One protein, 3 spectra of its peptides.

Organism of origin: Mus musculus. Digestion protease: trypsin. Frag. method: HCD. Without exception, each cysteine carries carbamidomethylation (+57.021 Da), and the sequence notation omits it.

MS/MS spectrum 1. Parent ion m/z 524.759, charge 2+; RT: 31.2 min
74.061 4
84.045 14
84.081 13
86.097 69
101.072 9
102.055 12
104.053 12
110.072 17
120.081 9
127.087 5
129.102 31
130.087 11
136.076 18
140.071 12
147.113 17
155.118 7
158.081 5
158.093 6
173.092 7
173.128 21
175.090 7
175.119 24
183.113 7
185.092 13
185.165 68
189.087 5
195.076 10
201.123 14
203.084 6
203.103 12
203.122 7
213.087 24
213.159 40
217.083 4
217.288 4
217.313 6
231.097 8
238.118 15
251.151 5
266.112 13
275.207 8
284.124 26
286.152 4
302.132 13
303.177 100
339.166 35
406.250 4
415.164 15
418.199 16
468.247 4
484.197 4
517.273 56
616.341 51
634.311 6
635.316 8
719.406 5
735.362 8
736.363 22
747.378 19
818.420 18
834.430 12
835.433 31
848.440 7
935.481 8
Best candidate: ETAMVVDQR
Confidence: 0.99
Peak identities: 74.061 (immonium T), 84.045 (immonium E-H2O), 101.072 (immonium Q), 102.055 (a1), 104.053 (immonium M), 158.093 (y1-NH3), 175.119 (y1), 203.103 (a2), 213.087 (b2-H2O), 231.097 (b2), 284.124 (b3-H2O), 286.152 (y2-NH3), 302.132 (b3), 303.177 (y2), 415.164 (b4-H2O), 418.199 (y3), 517.273 (y4), 616.341 (y5), 747.378 (y6), 818.420 (y7)

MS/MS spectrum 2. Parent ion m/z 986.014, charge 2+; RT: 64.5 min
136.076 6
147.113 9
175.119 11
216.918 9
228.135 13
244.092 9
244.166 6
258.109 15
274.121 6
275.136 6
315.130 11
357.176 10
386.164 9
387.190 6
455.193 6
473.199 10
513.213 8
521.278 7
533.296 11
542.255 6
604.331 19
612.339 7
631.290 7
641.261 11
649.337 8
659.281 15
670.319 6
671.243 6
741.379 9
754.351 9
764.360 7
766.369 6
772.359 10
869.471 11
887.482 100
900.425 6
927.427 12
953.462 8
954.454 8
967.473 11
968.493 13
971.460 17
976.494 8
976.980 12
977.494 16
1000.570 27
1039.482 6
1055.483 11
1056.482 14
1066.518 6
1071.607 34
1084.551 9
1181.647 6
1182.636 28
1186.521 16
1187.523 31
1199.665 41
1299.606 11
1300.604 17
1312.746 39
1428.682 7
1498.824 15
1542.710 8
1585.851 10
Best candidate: AGEQSWIQALPSVAKEEK
Confidence: 0.99
Peak identities: 147.113 (y1), 258.109 (b3), 274.121 (SW internal), 315.130 (GEQ internal), 386.164 (b4), 387.190 (y3-H2O), 455.193 (b5-H2O), 473.199 (b5), 533.296 (y4), 604.331 (y5), 612.339 (PSVAKE internal), 641.261 (b6-H2O), 659.281 (b6), 754.351 (b7-H2O), 772.359 (b7), 869.471 (y8-H2O), 887.482 (y8), 900.425 (b8), 953.462 (b9-H2O), 971.460 (b9), 977.494 (parent-NH3++), 1000.570 (y9), 1066.518 (b10-H2O), 1071.607 (y10), 1084.551 (b10), 1181.647 (y11-H2O), 1182.636 (y11-NH3), 1199.665 (y11), 1312.746 (y12), 1498.824 (y13), 1585.851 (y14)
Probably mixed in: INEANQLMQYDQCLTK (2+), giving 228.135 (b2), 357.176 (b3), 521.278 (y4), 542.255 (b5), 649.337 (y5), 670.319 (b6), 764.360 (y6), 927.427 (y7), 1055.483 (y8), 1186.521 (y9), 1299.606 (y10)

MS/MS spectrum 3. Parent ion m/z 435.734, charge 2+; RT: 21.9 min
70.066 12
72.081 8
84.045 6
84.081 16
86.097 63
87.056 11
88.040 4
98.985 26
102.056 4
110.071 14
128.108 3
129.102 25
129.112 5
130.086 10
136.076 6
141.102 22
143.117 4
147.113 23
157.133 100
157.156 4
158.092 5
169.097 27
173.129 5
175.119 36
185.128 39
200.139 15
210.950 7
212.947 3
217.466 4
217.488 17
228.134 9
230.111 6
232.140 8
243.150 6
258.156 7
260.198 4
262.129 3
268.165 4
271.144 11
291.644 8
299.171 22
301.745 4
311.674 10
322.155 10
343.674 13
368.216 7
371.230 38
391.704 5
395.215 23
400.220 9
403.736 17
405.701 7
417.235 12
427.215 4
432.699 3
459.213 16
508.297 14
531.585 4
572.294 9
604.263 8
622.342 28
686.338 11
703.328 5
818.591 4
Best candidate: ALNLHM[Oxidation]R
Confidence: 0.99
Peak identities: 86.097 (immonium L/I), 87.056 (immonium N), 110.071 (immonium H), 129.112 (immonium R), 157.133 (a2), 158.092 (y1-NH3), 175.119 (y1), 185.128 (b2), 200.139 (LN-CO internal), 228.134 (LN internal), 258.156 (y2-CH4SO), 299.171 (b3), 311.674 (y5-CH4SO++), 322.155 (y2), 343.674 (y5++), 368.216 (y6-CH4SO++), 391.704 (y6-NH3++), 395.215 (y3-CH4SO), 400.220 (y6++), 403.736 (parent-CH4SO++), 427.215 (parent-NH3++), 459.213 (y3), 508.297 (y4-CH4SO), 572.294 (y4), 622.342 (y5-CH4SO), 686.338 (y5)

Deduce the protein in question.
D-glutamate cyclase, mitochondrial (Dglucy, Q8BH86).

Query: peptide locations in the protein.
ETAMVVDQR (371-379), ALNLHMR (380-386), AGEQSWIQALPSVAKEEK (554-571).

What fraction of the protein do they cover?
Of the 617 residues in the protein, the peptides cover 34, or 6%.